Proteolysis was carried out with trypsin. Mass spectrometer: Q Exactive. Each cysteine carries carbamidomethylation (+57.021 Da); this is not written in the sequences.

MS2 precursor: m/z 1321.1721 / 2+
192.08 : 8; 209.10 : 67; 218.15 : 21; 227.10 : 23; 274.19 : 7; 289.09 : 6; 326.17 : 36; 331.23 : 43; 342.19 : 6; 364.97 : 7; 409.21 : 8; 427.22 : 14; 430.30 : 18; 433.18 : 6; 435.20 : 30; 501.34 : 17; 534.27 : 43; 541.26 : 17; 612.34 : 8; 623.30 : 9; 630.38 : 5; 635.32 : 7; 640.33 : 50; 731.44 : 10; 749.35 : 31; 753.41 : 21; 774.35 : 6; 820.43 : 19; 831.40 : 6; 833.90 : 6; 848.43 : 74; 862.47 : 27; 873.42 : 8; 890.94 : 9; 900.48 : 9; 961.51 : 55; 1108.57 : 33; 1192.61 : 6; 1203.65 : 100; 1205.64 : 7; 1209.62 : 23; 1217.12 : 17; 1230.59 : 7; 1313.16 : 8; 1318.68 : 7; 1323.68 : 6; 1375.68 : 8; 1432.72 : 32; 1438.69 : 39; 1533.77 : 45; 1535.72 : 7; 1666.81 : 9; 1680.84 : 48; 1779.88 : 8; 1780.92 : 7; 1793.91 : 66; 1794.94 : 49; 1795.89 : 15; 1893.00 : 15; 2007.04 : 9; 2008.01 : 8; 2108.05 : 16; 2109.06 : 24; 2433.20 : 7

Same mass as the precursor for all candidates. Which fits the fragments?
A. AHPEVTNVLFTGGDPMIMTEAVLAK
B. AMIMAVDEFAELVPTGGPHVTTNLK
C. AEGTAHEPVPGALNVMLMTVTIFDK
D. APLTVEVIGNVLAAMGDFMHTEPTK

It's A: AHPEVTNVLFTGGDPMIMTEAVLAK. Matched fragment ions of the b and y series: 33 for A, 0 for B, 2 for C and 0 for D.

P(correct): 0.99
Fragment ions:
b2: 209.10
y2: 218.15
int. PE: 227.10
int. PEV: 326.17
y3: 331.23
int. PMI: 342.19
int. PEVT: 427.22
y4: 430.30
int. MTEA: 433.18
b4: 435.20
y5: 501.34
b5: 534.27
int. PEVTN: 541.26
y6: 630.38
b6: 635.32
int. PEVTNV: 640.33
y7: 731.44
b7: 749.35
a8: 820.43
b8-NH3: 831.40
b16²⁺: 833.90
b8: 848.43
y8: 862.47
b9: 961.51
b10: 1108.57
b11-NH3: 1192.61
y11: 1203.65
b11: 1209.62
y23²⁺: 1217.12
y12: 1318.68
b13: 1323.68
y13: 1375.68
y14: 1432.72
b14: 1438.69
y15: 1533.77
b16: 1666.81
y16: 1680.84
b17: 1779.88
y17: 1793.91
y18: 1893.00
y19: 2007.04
y20: 2108.05
y20 13C: 2109.06
y23: 2433.20